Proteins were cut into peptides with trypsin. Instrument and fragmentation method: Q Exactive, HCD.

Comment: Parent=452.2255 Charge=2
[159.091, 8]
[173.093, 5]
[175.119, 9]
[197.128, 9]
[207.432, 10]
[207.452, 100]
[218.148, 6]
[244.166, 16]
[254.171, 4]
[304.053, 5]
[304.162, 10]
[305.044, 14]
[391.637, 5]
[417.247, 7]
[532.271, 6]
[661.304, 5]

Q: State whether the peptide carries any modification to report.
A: No, none to report.

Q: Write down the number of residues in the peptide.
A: 7 residues.

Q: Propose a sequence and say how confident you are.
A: ELEDLER
How sure: very strong, 99%

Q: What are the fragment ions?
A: 175.119 (y1); 304.162 (y2); 417.247 (y3); 532.271 (y4)

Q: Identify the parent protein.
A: Dickkopf-related protein 3 (DKK3, Q9UBP4, Homo sapiens), residues 320 to 326 (not unique: other genes encoding it, 1).

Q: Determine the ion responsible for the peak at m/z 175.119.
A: Peak at m/z 175.119, assigned y1: the last residue (R), charge 1+.

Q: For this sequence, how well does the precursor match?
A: Error in ppm: +2.1 (calculated m/z 452.2245).

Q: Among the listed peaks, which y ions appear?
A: y1, y2, y3 and y4.